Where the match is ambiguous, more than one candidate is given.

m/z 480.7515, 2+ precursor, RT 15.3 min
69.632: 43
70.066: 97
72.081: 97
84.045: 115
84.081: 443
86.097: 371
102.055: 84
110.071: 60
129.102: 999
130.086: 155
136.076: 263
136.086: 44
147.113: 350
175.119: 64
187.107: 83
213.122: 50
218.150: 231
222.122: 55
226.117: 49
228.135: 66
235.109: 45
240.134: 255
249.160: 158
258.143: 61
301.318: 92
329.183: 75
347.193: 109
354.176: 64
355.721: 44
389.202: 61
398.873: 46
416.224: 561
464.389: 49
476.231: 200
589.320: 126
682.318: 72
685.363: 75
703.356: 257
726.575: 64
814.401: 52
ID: EKNLEEAK (firm)
PTMs: none
Elemental formula: C40H69N11O16
Monoisotopic mass: 959.4924 Da
Mass error: -4.1 ppm
Bond coverage: 7 of 7
Protein's organism: Homo sapiens
Measured neutral mass: 959.488 Da
Order taken from the database: none
Peak labels:
ion	m/z
Imm-E-H2O	84.045
Imm-K-NH3	84.081
Imm-L/I	86.097
a1	102.055
y1-H2O	129.102
y1-NH3	130.086
y1	147.113
y2	218.150
internal NL	228.135
b2-H2O	240.134
b2	258.143
y3-H2O	329.183
y3	347.193
b3-H2O	354.176
y7²⁺	416.224
y4	476.231
y5	589.320
y6-H2O	685.363
y6	703.356
b7	814.401

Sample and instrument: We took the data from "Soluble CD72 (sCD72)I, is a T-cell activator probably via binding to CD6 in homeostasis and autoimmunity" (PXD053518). The sample under study is from Homo sapiens. Conditions of this sample: material: activated CD4+ T cells; clinical group: healthy; extract: anti-V5 immunoprecipitation, in-gel tryptic digest. Proteins were cut into peptides with trypsin. Fragmentation by HCD; spectra measured on Q Exactive HF.